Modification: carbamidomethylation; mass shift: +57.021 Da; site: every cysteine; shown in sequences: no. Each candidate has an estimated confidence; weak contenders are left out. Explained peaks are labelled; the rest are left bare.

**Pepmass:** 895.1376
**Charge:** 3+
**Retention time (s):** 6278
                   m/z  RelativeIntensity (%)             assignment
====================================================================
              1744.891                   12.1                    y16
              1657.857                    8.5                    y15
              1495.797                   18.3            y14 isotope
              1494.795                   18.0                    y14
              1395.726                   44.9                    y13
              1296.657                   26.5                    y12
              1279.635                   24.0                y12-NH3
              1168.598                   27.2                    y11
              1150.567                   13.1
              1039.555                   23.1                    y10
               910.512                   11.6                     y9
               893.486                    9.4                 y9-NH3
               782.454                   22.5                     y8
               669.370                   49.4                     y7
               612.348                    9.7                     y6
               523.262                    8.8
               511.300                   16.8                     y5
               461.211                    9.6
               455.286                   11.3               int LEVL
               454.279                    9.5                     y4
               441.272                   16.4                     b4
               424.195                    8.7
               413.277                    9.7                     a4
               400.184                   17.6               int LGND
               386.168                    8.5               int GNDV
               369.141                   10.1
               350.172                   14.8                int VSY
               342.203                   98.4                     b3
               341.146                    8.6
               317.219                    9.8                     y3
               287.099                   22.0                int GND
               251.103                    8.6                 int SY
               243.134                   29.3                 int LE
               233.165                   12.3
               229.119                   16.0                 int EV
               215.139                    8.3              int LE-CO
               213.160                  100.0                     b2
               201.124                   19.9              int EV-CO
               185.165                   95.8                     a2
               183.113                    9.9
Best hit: VLEVLGNDVSYVVQEEQLGTGHAVK (0.99)
Formula: C118H191N31O40 | Monoisotopic mass: 2682.3865 Da | Error: +1.7 ppm | Intensity explained: 91% | Bonds covered: 17 of 24 | Protein: Bifunctional protein GlmU (glmU, Q8RHM3) | Protein positions: 57-81 | Protein's organism: Fusobacterium nucleatum | Observed mass: 2682.391 Da

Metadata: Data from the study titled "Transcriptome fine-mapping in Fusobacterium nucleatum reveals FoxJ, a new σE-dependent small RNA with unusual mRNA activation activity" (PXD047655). Species sampled: Fusobacterium nucleatum subsp. nucleatum ATCC 23726. Recorded for this sample: strain: ATCC 23726; material: cells; genome: NZ_CP028109.1. The protein sample was treated with trypsin for digestion. The fragmentation method was HCD, and the measurements were made on Orbitrap Fusion.